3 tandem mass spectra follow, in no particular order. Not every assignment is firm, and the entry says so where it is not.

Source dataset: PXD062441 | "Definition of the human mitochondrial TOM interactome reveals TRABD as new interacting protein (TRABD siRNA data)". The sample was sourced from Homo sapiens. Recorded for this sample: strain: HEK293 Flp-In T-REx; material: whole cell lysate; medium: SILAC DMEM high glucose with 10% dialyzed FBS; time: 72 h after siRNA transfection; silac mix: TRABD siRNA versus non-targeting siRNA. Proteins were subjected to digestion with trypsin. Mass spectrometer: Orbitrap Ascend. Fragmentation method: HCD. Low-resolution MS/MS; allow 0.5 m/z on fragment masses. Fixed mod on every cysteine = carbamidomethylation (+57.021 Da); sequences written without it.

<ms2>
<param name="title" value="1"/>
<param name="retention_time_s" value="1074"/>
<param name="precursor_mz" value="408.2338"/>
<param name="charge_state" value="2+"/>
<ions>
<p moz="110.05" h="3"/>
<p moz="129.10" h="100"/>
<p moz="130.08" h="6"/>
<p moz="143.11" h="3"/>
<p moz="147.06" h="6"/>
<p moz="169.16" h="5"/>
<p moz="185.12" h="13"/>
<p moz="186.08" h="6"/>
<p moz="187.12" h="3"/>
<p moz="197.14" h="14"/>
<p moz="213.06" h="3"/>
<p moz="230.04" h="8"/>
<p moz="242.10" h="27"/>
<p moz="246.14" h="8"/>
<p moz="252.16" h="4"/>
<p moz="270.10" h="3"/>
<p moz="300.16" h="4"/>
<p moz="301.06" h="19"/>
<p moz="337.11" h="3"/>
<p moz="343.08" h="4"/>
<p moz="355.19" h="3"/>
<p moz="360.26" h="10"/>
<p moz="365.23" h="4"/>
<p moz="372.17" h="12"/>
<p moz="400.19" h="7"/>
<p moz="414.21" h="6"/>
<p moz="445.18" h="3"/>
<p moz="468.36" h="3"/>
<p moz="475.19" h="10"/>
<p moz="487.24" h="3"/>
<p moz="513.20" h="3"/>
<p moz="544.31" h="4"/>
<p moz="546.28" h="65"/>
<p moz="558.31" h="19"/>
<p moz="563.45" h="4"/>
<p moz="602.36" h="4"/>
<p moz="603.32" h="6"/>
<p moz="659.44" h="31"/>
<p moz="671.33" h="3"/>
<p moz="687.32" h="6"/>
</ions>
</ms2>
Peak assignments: y1-H2O at 129.10, y1 at 147.06, a2 at 230.04, y2 at 246.14, b3-H2O at 337.11, b3 at 355.19, y3 at 360.26, y5 at 558.31
What it could be:
#1 EKPTNVK	less likely
#2 QEKSPVK	less likely
#3 QLAVAEGK	less likely
More than one sequence is compatible with the scan.

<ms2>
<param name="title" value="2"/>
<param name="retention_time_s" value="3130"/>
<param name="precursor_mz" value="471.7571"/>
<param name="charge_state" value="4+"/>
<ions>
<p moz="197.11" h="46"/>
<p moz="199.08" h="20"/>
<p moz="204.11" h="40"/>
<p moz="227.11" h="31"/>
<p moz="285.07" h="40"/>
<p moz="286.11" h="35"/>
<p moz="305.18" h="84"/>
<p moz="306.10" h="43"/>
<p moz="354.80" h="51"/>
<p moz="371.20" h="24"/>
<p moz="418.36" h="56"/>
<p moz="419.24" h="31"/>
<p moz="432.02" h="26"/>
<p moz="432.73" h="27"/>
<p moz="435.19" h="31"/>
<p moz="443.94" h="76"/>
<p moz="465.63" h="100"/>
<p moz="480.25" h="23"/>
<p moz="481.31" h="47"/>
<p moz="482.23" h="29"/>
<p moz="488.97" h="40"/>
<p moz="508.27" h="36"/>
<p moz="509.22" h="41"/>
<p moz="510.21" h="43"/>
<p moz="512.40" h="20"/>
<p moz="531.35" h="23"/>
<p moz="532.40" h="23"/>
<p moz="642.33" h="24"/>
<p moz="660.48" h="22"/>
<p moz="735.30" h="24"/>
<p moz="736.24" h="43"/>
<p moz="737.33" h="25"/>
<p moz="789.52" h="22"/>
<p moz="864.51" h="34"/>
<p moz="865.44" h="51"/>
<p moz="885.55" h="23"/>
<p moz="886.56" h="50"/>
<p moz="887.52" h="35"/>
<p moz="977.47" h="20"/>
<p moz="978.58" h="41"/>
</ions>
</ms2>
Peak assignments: y8++ at 432.73, y9-NH3++ or y9-H2O++ at 480.25, y9++ at 488.97, y7 at 735.30, b6 at 736.24, b6 M+1 at 737.33, y16++ at 864.51
What it could be:
#1 RM[+15.9949]ETTTTALKTTTTALK	about even
#2 FLSAIVSSVDKIPYGMR at M+1	less likely
More than one sequence is compatible with the scan.

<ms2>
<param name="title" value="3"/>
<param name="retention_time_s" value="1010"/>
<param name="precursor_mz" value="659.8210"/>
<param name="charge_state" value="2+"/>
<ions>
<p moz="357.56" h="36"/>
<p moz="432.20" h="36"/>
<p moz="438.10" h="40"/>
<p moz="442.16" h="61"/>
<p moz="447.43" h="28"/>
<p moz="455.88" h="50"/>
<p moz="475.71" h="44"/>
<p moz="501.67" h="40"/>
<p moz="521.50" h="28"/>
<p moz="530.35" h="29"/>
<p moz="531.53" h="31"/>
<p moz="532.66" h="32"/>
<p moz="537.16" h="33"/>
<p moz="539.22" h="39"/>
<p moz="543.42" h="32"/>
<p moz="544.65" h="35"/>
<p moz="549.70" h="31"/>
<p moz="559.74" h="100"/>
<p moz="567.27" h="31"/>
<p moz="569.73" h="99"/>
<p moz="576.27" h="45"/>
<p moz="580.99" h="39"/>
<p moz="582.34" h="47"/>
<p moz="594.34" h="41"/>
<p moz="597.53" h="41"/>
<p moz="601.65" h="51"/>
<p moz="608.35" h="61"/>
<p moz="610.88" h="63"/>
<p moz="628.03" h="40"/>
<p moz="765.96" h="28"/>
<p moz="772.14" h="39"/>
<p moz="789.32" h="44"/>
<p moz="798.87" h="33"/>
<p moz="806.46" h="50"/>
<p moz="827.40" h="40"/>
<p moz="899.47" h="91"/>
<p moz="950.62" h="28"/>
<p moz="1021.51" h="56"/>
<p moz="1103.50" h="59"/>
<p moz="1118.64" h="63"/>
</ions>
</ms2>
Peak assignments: nothing assigned
What it could be: unassigned